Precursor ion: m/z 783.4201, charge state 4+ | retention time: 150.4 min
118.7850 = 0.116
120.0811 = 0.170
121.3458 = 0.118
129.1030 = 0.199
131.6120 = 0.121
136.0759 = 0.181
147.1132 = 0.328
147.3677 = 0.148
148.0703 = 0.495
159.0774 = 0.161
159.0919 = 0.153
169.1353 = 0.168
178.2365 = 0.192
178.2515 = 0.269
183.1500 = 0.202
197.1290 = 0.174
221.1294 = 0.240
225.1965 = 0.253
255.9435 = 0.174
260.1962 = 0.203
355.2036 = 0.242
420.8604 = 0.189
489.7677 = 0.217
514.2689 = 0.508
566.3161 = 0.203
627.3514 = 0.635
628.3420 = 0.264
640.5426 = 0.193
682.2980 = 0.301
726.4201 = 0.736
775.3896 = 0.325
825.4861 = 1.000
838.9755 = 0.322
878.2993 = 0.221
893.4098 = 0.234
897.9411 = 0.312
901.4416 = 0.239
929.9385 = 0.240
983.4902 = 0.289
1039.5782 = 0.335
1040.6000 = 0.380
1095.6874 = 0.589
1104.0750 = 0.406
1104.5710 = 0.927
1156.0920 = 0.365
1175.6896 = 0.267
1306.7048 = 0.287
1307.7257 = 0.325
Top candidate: TGPVAKPLADADAVKELQESADVVVIGYFK
Probability: 90%
PTMs: none
Formula: C142H228N34O45
Monoisotopic mass: 3129.6598 Da
Error: -2.7 ppm
Share of listed intensity explained: 44%
Bonds covered: 11 of 29
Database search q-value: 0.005
Observed mass: 3129.651 Da
Peak assignments: 120.08 = imm. F, 129.10 = y1-H2O, 136.08 = imm. Y, 147.11 = y1, 159.08 = b2, 355.20 = b4, 514.27 = y4, 627.35 = y5, 726.42 = y6, 825.49 = y7, 838.98 = b17²⁺, 1039.58 = y9, 1104.08 = b22²⁺, 1104.57 = b22²⁺ iso1, 1306.70 = b14

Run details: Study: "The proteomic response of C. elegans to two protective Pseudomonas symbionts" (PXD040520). Origin (species): Caenorhabditis elegans. The sample: material: whole body; genotype: wild type; treatment: Pseudomonas lurida MYb11; time: 12 h post L4 (young adult); medium: peptone-free medium plates. The digesting enzyme was trypsin. Fragmentation was carried out by HCD, with Orbitrap Fusion Lumos as the instrument.